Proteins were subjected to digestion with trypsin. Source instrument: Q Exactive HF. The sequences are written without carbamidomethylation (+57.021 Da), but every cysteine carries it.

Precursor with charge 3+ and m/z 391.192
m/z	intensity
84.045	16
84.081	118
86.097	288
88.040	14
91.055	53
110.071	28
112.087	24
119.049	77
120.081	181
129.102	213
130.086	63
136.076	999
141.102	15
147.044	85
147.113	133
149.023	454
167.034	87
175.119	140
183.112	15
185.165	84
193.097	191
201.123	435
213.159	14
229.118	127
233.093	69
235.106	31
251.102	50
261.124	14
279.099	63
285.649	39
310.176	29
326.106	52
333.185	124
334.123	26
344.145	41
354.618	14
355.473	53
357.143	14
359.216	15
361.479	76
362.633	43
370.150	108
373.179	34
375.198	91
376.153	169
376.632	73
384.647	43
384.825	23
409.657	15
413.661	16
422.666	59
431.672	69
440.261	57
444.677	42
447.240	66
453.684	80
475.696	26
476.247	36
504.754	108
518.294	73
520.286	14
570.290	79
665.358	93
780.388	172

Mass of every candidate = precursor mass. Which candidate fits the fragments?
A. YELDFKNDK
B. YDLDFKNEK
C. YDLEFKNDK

B, i.e. YDLDFKNEK. Counting the matched b and y ions gives 2 for A, 8 for B and 5 for C.

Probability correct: 0.99
Peak labels: 84.045 is immonium E-18 | 84.081 is immonium K-17 | 86.097 is immonium L/I | 88.040 is immonium D | 120.081 is immonium F | 129.102 is y1-18 | 130.086 is y1-17 | 136.076 is immonium Y | 147.113 is y1 | 251.102 is a2 | 279.099 is b2 | 333.185 is y5(2+) | 344.145 is internal DLD | 447.240 is y7(2+) | 504.754 is y8(2+) | 518.294 is y4 | 665.358 is y5 | 780.388 is y6